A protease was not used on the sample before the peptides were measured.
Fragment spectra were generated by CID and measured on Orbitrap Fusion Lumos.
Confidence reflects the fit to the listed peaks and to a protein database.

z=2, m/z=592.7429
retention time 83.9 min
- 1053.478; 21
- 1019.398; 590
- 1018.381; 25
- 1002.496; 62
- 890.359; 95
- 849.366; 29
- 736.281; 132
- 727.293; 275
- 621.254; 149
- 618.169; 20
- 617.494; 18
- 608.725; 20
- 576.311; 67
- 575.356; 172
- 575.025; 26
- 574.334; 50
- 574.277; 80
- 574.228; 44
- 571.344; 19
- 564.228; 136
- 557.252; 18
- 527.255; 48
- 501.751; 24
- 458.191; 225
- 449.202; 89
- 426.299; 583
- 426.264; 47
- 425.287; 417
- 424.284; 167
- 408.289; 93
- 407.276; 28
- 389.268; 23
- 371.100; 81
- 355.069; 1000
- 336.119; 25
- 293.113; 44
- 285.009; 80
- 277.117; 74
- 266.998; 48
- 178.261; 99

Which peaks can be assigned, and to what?
458.191 → y_3
621.254 → y_4
736.281 → y_5
849.366 → y_6
336.119 → b_3
449.202 → b_4
564.228 → b_5
727.293 → b_6
890.359 → b_7
1019.398 → b_8
277.117 → y_2-H2O

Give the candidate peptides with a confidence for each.
  DGYIDYYEF - secure, 99%

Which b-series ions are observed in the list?
b3, b4, b5, b6, b7 and b8.

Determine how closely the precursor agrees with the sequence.
Calculated m/z 592.7428 implies an error of +0.2 ppm.